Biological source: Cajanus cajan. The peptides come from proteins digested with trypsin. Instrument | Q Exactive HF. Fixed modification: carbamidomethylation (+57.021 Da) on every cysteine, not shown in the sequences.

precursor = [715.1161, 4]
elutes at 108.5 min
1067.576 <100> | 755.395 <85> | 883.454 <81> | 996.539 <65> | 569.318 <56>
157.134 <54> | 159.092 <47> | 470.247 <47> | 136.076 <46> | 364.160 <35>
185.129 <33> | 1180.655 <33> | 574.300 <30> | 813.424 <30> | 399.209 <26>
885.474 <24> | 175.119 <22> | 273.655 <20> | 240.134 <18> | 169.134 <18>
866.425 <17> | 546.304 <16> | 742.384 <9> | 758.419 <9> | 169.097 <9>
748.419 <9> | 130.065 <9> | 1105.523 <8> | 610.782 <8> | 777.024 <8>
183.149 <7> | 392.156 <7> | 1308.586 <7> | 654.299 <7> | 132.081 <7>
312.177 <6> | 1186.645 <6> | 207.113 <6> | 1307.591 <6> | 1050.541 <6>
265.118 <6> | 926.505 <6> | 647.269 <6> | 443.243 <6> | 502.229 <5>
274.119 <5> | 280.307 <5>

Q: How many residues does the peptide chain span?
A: Residues: 25.

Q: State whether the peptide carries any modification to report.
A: No modifications to list.

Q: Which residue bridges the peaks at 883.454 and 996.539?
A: The interval measures 113.085 and matches leucine or isoleucine (L/I), residue mass 113.084.

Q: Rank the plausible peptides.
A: LAPEHPLPAAYEDSWLALQWVASHR
Match confidence: 99%
Alternatives: none in contention

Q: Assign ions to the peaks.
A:
m/z 1067.576: y9
m/z 755.395: y6
m/z 883.454: y7
m/z 996.539: y8
m/z 569.318: y5
m/z 157.134: a2
m/z 159.092: W immonium
m/z 470.247: y4
m/z 136.076: Y immonium
m/z 364.160: PEH internal
m/z 185.129: b2
m/z 1180.655: y10
m/z 574.300: PEHPL internal
m/z 399.209: y3
m/z 175.119: y1
m/z 240.134: PAA internal
m/z 866.425: y7-17
m/z 758.419: b7
m/z 169.097: AP internal
m/z 312.177: y2
m/z 1050.541: y9-17
m/z 926.505: b9
m/z 647.269: PAAYED internal
m/z 502.229: DSWL internal
m/z 274.119: SW internal

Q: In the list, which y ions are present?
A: y1, y2, y3, y4, y5, y6, y7, y8, y9 and y10.

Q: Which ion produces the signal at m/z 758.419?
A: m/z 758.419 is identified as b7, representing the first 7 residues (LAPEHPL), charge 1+.